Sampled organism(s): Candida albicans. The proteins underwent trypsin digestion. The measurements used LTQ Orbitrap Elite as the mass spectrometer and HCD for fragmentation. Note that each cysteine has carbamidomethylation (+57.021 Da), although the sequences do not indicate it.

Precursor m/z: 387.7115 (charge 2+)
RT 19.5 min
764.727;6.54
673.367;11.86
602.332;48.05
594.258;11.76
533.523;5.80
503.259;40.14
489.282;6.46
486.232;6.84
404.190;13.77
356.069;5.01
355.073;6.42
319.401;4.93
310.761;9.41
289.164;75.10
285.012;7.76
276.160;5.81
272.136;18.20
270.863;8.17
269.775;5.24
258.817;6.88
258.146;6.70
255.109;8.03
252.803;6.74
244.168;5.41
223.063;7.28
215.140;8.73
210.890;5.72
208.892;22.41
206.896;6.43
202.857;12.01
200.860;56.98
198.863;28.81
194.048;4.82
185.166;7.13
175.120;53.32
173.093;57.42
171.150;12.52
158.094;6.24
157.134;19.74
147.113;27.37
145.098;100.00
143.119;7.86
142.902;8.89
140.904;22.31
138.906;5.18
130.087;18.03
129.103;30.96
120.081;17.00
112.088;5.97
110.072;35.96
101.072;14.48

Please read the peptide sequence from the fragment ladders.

The precursor appears at m/z 387.7115 with charge 2+; its neutral mass is 773.408 Da.

In the y series, reading runs from the C-terminus and begins at water plus a proton (19.018):
y1 175.120: +156.102 = R
y2 289.164: +114.044 = N
y3 404.190: +115.026 = D
y4 503.259: +99.069 = V
y5 602.332: +99.073 = V
y6 673.367: +71.035 = A
The gap from the last y ion to the whole peptide (MH+) is 101.05, which corresponds to T

The peptide assignment is TAVVDNR, for which the calculated mass is 773.403 Da.

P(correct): 99%
Peak assignments:
- 112.088: immonium R-NH3
- 145.098: a2
- 158.094: y1-NH3
- 173.093: b2
- 175.120: y1
- 244.168: a3
- 272.136: y2-NH3
- 289.164: y2
- 404.190: y3
- 486.232: y4-NH3
- 503.259: y4
- 602.332: y5
- 673.367: y6